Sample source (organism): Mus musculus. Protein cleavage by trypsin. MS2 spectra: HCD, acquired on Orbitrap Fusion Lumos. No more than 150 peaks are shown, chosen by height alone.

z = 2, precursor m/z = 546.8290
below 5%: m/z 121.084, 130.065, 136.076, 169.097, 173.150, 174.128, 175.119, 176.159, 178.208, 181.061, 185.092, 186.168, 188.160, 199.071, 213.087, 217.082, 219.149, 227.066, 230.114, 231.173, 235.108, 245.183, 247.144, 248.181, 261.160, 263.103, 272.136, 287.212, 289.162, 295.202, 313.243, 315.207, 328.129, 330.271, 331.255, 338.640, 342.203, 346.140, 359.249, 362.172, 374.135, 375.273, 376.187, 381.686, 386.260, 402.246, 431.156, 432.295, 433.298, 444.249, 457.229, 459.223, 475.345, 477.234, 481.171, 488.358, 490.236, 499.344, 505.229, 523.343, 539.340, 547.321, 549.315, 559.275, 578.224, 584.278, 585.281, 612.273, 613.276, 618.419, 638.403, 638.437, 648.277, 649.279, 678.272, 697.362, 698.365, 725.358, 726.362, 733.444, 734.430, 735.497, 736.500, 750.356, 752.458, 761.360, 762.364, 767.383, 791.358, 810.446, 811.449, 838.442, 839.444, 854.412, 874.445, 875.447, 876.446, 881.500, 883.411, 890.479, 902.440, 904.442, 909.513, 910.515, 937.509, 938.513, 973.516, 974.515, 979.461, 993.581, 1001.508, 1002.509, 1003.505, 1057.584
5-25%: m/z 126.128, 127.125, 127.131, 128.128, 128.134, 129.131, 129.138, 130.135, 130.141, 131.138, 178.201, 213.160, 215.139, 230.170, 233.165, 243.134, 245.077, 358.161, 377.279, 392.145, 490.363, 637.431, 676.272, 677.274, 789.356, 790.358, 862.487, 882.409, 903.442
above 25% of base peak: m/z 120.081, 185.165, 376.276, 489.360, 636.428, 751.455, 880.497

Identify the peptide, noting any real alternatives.
VLEDFLK(tmt) (very high, 99%)

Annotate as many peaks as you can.
y1 376.276
y2 489.360
a2 185.165
y3 636.428
y5 880.497
y4 751.455
imm. F 120.081
tag ion 230.170
b2 213.160
reporter ion 130.141
reporter ion 129.138
reporter ion 126.128
y5-H2O 862.487
reporter ion 128.134
reporter ion 129.131
reporter ion 130.135
reporter ion 131.138
y3 iso1 637.431
reporter ion 127.125
reporter ion 127.131
int. LED 358.161
int. ED 245.077
y1 iso1 377.279
y2 iso1 490.363
int. LE-CO 215.139
int. LE 243.134
reporter ion 128.128
int. FL-CO 233.165
int. EDF 392.145
int. ED-H2O 227.066
y6 993.581
int. DF-CO 235.108
int. DF 263.103
y5 iso1 881.500
y4-H2O 733.444
y4 iso1 752.458
b4 457.229
int. FL 261.160
y1-NH3 359.249
int. EDF-H2O 374.135
int. ED-CO 217.082
b3 342.203
imm. F iso1 121.084
int. LEDF 505.229
tag ion iso1 231.173
a2 iso1 186.168
y3 iso2 638.437
int. DFL 376.187
y4-NH3 734.430
y3-H2O 618.419

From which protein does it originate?
6-phosphofructo-2-kinase/fructose-2,6-bisphosphatase 1 (Pfkfb1, P70266), residues 189 to 195.

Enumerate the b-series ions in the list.
b2, b3 and b4.